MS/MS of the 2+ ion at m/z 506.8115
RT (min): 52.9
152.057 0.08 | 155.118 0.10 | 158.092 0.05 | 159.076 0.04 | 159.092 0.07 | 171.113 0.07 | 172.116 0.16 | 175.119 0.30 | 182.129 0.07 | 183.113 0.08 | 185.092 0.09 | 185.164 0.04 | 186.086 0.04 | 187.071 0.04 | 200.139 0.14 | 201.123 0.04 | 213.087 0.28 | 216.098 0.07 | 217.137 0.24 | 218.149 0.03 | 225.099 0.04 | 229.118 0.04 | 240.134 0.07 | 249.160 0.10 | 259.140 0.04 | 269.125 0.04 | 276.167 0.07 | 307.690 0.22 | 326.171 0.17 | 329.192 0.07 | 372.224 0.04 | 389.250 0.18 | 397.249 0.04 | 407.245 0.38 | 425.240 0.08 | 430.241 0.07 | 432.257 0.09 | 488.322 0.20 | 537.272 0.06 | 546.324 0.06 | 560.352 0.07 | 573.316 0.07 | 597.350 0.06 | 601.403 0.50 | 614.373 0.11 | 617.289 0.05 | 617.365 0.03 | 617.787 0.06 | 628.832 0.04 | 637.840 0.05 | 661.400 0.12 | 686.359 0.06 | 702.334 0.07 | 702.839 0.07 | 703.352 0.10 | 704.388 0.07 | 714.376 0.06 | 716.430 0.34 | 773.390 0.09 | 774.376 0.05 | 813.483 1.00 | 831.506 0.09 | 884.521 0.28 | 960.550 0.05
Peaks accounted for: 175.119 y1 +R | 276.167 y2 +T | 389.250 y3 +L | 488.322 y4 +V | 601.403 y5 +L | 716.430 y6 +D | 813.483 y7 +P | 407.245 y7^2 | 884.521 y8 +A | 200.139 b2 +KA | 158.092 y1-NH3 | 259.140 y2-NH3 | 372.224 y3-NH3 | 182.129 b2-H2O | 183.113 b2-NH3 | 185.092 PD-CO internal | 201.123 DL-CO internal | 213.087 PD internal | 229.118 DL internal | 326.171 PDL internal | 425.240 PDLV internal
Top hit: KAPDLVLTR, probability 99%
Mods: none
Monoisotopic mass: 1011.6077 Da
Mass error: +0.8 ppm
Protein: DNA alkylation repair enzyme (SPO2691, Q5LQ05)
Protein positions: 210-218
Neutral mass: 1011.608 Da
Residues whose order the peaks leave open: none

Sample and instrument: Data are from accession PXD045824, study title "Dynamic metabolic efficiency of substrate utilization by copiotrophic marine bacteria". The study covers Alteromonas macleodii and Ruegeria pomeroyi DSS-3. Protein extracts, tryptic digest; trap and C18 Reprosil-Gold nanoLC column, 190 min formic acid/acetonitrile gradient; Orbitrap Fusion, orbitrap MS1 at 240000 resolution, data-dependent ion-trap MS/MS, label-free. Sample conditions: strain: DSS-3; material: cells; medium: glucose + acetate. The peptides come from proteins digested with trypsin. Source instrument: Orbitrap Fusion.